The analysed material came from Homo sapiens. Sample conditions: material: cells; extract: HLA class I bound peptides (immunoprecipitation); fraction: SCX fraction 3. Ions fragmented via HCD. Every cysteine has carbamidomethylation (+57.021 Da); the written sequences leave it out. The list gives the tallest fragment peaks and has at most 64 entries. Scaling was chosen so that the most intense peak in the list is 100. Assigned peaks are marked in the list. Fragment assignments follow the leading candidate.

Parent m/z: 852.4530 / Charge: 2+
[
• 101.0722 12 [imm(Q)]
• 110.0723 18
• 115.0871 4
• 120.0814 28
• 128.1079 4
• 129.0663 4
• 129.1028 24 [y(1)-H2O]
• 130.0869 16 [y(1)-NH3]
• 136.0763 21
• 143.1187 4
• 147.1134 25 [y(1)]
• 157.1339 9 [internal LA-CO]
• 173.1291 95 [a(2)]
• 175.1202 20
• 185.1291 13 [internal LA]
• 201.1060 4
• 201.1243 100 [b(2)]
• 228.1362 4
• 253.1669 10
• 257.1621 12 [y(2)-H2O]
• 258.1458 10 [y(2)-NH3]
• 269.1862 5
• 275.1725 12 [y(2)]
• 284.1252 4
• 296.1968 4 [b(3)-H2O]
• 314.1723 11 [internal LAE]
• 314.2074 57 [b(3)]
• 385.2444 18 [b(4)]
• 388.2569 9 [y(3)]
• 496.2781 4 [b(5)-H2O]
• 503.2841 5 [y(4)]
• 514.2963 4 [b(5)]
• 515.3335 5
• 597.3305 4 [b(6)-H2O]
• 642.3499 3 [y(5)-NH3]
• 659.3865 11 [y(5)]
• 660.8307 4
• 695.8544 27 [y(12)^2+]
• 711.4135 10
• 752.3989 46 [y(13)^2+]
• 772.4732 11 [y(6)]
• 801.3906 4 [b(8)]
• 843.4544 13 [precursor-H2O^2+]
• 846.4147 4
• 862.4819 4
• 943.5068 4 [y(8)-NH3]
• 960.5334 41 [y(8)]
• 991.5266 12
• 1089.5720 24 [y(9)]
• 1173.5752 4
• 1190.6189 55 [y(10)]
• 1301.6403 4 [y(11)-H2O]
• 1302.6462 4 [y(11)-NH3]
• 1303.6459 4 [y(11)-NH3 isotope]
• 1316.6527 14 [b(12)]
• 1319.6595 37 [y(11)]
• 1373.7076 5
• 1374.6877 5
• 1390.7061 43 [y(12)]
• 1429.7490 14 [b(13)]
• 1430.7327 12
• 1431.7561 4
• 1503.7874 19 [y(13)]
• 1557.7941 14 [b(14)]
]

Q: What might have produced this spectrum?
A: SILAETEGMLRDLQK, almost certain

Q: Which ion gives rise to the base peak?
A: m/z 201.1243 is labelled b(2), which refers to the first 2 residues (SI), charge 1+.

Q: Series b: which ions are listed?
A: b2, b3, b4, b5, b8, b12, b13 and b14.

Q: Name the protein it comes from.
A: Ribosome-binding protein 1 (RRBP1, Q9P2E9), residues 1133 to 1147.

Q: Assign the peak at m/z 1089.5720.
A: The signal at m/z 1089.5720 is annotated y(9): the last 9 residues (EGMLRDLQK), charge 1+.